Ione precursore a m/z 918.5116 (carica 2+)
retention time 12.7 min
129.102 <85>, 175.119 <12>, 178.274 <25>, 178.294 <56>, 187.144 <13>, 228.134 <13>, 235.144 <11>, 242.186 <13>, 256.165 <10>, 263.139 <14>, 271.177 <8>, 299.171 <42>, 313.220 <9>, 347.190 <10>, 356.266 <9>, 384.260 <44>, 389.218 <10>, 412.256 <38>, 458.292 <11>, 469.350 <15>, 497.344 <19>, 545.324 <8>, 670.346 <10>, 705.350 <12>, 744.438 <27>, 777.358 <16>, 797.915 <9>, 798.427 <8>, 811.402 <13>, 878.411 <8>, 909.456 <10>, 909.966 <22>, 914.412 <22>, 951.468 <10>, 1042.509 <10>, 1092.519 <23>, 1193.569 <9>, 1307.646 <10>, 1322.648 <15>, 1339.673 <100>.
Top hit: IKAAIPSIKHC[Carbamidomethyl]LDNGAK
Confidence in the match: secure
Modifications: carbamidomethylation on C11; Share of listed intensity explained: 50%; Bond coverage: 8 of 16; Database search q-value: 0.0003; Species: Mus musculus; Residues whose order the peaks leave open: I1-K2, P6-I8, C11-D13, N14-K17
Annotation:
129.102 <85> y1-H2O, 175.119 <12> none, 178.274 <25> none, 178.294 <56> none, 187.144 <13> none, 228.134 <13> none, 235.144 <11> none, 242.186 <13> b2, 256.165 <10> internal AAI, 263.139 <14> none, 271.177 <8> internal KAA, 299.171 <42> none, 313.220 <9> b3, 347.190 <10> none, 356.266 <9> a4, 384.260 <44> b4, 389.218 <10> y4, 412.256 <38> none, 458.292 <11> none, 469.350 <15> a5, 497.344 <19> b5, 545.324 <8> none, 670.346 <10> y12++, 705.350 <12> none, 744.438 <27> none, 777.358 <16> y7, 797.915 <9> y15++, 798.427 <8> none, 811.402 <13> none, 878.411 <8> none, 909.456 <10> none, 909.966 <22> none, 914.412 <22> y8, 951.468 <10> none, 1042.509 <10> y9, 1092.519 <23> none, 1193.569 <9> none, 1307.646 <10> none, 1322.648 <15> y12-NH3, 1339.673 <100> y12.

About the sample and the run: Organism of origin: Mus musculus. The digesting enzyme was trypsin. Note that the data were acquired on LTQ Orbitrap Elite with HCD fragmentation.